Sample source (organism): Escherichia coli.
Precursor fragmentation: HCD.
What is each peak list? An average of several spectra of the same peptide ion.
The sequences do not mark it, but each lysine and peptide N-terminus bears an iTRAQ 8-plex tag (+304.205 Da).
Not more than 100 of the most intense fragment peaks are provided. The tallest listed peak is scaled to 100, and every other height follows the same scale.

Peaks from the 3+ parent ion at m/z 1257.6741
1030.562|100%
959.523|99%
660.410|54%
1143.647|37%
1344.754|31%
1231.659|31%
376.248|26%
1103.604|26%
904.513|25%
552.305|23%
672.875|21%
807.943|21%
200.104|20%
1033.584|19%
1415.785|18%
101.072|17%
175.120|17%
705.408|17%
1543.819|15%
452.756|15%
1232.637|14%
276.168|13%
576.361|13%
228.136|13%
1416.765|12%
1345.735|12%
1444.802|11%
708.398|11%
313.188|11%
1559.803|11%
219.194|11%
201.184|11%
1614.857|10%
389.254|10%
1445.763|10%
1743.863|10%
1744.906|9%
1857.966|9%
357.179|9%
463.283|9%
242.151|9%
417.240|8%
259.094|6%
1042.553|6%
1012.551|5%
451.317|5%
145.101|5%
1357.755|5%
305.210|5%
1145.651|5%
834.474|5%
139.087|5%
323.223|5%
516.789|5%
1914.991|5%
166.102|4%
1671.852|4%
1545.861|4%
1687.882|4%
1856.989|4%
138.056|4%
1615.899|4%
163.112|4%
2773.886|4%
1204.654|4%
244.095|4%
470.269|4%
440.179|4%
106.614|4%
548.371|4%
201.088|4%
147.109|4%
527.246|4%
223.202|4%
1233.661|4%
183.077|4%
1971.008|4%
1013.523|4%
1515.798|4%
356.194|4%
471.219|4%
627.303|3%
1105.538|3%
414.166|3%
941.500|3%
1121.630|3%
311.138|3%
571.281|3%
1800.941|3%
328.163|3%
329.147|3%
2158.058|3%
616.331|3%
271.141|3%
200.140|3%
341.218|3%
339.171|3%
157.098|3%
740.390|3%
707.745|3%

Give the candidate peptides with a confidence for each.
ASLEQAQAQLAQAELNLQDSTLIAPSDGTLLTR (99%)

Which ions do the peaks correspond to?
Imm-Q	101.072
y1	175.120
int(AE-18)	183.077
int(QA)	200.104
int(LN-28)	200.140
int(AE)	201.088
int(LN)	228.136
int(QL)	242.151
int(QD)	244.095
int(AQA)	271.141
y2	276.168
whole tag	305.210
int(EQA-18)	311.138
int(AQL)	313.188
int(QAQ)	328.163
int(EQA)	329.147
int(ELN-18)	339.171
int(LNL)	341.218
int(NLQ)	356.194
int(ELN)	357.179
b1	376.248
y3	389.254
b2	463.283
int(NLQD)	471.219
a3	548.371
int(PSDGTL)	571.281
b3	576.361
y6	660.410
b4	705.408
b6	904.513
y9-18	941.500
y9	959.523
y10-18	1012.551
y10-17	1013.523
y10	1030.562
b8	1103.604
y11	1143.647
b9	1231.659
b10	1344.754
y13	1357.755
b11	1415.785
y14	1444.802
b12	1543.819
y15	1559.803
b13	1614.857
y16	1687.882
b14	1743.863
y17	1800.941
b15	1856.989
b15 iso1	1857.966
y18	1914.991
b16	1971.008

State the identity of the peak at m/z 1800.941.
m/z: 1800.941 | Ion: y17 | Description: the last 17 residues (LQDSTLIAPSDGTLLTR), charge 1+

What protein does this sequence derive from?
UPF0194 membrane protein YbhG (ybhG, P75777), residues 186 to 218.